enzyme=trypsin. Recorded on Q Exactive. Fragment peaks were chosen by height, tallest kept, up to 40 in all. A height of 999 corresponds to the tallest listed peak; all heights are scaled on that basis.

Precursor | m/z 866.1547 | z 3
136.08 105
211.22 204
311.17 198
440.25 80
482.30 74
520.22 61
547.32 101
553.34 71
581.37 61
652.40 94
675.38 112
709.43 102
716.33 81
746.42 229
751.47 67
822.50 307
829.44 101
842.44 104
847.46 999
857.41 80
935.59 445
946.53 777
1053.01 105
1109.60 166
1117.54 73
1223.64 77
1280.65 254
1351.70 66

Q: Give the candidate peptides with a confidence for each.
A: APITGIVGILPVNAGNYVTAQTSIAR 0.99

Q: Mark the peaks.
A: {"y5": 547.32, "y6": 675.38, "y7": 746.42, "y8": 847.46, "y9": 946.53, "y10": 1109.60, "y11": 1223.64, "y12": 1280.65, "y13": 1351.70, "b5": 440.25, "b6": 553.34, "b7": 652.40, "b8": 709.43, "b9": 822.50, "b10": 935.59, "y8-18": 829.44, "internal-PVN": 311.17, "internal-PITGI": 482.30, "internal-PITGIV": 581.37, "Imm-Y": 136.08}